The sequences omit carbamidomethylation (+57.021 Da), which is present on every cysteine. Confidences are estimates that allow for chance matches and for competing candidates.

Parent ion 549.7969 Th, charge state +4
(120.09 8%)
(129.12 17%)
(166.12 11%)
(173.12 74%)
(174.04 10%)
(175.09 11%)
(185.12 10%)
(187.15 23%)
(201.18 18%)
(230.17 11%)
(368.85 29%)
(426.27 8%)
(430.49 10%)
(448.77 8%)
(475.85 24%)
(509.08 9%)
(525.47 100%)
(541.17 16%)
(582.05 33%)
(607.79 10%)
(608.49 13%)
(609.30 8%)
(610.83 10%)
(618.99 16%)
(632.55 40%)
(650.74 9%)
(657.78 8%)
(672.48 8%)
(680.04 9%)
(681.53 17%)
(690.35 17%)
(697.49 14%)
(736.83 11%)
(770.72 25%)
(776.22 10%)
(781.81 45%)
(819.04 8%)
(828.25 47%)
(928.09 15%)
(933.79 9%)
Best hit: GATLAKDFETIVVDYIERR
Confidence: high, 99%
Other possibilities: none in contention
PTMs: none
Molecular formula: C98H158N26O31
Monoisotopic mass: 2195.1586 Da
Error: -0.1 ppm
Intensity explained: 52%
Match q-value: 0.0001
Taxon: Methylorubrum extorquens
Measured neutral mass: 2195.158 Da
Fragment ions:
* 175.09 = y1
* 166.12 = y2^2
* 368.85 = y5^2
* 426.27 = y6^2
* 475.85 = y7^2
* 582.05 = y9^2
* 632.55 = y10^2
* 770.72 = y12^2
* 828.25 = y13^2
* 618.99 = y15^3
* 690.35 = y17^3
* 129.12 = b2
* 230.17 = b3
* 933.79 = b17^2
* 525.47 = y8^2 or b6-17
* 120.09 = Imm-F

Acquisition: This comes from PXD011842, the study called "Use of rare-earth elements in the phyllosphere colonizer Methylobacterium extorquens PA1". Source species: Methylorubrum extorquens PA1. Experimental condition: strain: PA1; material: bacterial cells. The digestion used trypsin. Note that the data were acquired on Orbitrap Fusion with HCD fragmentation. Expect fragment mass errors of up to 0.5 m/z.